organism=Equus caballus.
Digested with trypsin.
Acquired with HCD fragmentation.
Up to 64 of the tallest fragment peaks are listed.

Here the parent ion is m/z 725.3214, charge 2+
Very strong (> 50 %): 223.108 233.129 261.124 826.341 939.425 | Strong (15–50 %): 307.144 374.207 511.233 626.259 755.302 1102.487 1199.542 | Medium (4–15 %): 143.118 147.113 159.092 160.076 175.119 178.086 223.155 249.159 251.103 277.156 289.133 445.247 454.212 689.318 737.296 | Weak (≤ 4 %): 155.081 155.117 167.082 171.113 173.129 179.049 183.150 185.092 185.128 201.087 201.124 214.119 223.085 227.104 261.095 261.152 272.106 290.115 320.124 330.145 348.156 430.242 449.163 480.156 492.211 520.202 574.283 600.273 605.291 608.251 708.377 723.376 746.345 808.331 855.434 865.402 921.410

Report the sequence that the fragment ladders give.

Precursor (2+) at m/z 725.3214: neutral mass 1448.628 Da.

y series read C-terminus first; origin at water plus a proton (19.018):
y1 147.113: +128.095 = K
y2 307.144: +160.031 = C(+57.02)
y3 454.212: +147.068 = F
y4 511.233: +57.021 = G
y5 626.259: +115.026 = D
y6 755.302: +129.043 = E
y7 826.341: +71.039 = A
y9 1102.487: +276.146 = a mass that would fit L/I + Y
y10 1199.542: +97.055 = P
The gap from the last y ion to the whole peptide (MH+) is 250.09, which corresponds to a mass that would fit S + Y

b series, N-terminal residue first, counted from a proton (1.007):
b2 251.103: +250.096 = a mass that would fit S + Y
b3 348.156: +97.053 = P

Together the steps give {250.096}P{276.146}AEDGFC[+57.0215]K, with each open stretch written as its mass.

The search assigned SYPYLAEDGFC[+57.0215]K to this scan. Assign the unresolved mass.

SY weighs 250.095, for the gap of 250.096.
YL weighs 276.147, for the gap of 276.146.
The peptide's calculated mass is 1448.628 Da.

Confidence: confident
Peaks accounted for: 147.113: y1 | 185.128: int. LA | 201.087: int. AE | 223.108: a2 | 233.129: int. YP-28 | 249.159: int. YL-28 | 251.103: b2 | 261.124: int. YP | 277.156: int. YL | 289.133: y2-18 | 290.115: y2-17 | 307.144: y2 | 320.124: int. DGF | 330.145: b3-18 | 348.156: b3 | 374.207: int. PYL | 445.247: int. PYLA | 454.212: y3 | 480.156: int. DGFC[+57.0215] | 511.233: y4 | 600.273: y10^2+ | 608.251: y5-18 | 626.259: y5 | 689.318: int. PYLAED | 737.296: y6-18 | 755.302: y6 | 808.331: y7-18 | 826.341: y7 | 1102.487: y9 | 1199.542: y10